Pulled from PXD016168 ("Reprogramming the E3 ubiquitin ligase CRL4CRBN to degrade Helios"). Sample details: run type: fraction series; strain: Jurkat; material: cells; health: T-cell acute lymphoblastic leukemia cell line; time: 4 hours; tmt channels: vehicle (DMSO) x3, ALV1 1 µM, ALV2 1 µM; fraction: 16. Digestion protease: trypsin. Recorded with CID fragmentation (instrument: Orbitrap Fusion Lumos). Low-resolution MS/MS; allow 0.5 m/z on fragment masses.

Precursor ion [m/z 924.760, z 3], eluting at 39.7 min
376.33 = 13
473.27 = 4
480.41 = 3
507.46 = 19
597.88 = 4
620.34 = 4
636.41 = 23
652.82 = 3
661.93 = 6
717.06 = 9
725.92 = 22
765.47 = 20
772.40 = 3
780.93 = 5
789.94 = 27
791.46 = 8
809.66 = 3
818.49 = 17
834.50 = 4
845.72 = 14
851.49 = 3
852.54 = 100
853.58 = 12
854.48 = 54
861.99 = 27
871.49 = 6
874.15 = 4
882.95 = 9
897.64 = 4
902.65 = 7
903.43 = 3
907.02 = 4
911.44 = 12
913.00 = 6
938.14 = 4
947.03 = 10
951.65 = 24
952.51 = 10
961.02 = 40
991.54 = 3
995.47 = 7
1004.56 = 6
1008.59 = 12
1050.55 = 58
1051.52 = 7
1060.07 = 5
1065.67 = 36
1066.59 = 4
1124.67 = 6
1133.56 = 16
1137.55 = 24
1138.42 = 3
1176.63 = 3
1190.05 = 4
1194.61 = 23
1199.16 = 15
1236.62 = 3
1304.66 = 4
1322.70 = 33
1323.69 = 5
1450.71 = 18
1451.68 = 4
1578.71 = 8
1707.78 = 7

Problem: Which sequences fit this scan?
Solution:
#1 [+229.1629]-AGDM[+15.9949]GNC[+57.0215]VSGQQQEGGVSEEMK[+229.1629]	firm

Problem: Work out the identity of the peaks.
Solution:
ion	m/z
y5	852.54
b8	1050.55
b14^2+	854.48
b17^2+	961.02
y8	1065.67
y10	1322.70
y12^2+ or b13^2+	789.94
y14^2+	861.99
b9	1137.55
y6	951.65
y3	636.41
b10 or y9	1194.61
y11^2+ or b12^2+	725.92
y4	765.47
y2	507.46
b12 or y11	1450.71
y13^2+	818.49
b20^2+	1133.56
b21^2+ or y20-H2O^2+	1199.16
b14-H2O^2+	845.72
y1	376.33
y7	1008.59
b16^2+ or y15^2+	911.44
y5 isotope	853.58
y6 isotope	952.51
b12-H2O^2+ or y11-H2O^2+	717.06
b15^2+	882.95
b6	791.46
b8 isotope	1051.52
b14	1707.78
b18-H2O^2+	995.47
b18^2+	1004.56
b20-H2O^2+	1124.67
b19-H2O^2+	1060.07
y10 isotope	1323.69
b3	473.27
y5-H2O	834.50
b21-H2O^2+	1190.05
y8 isotope	1066.59
b4	620.34
b15-H2O^2+	874.15
y13-H2O^2+	809.66
b9 isotope	1138.42
y21^2+	1236.62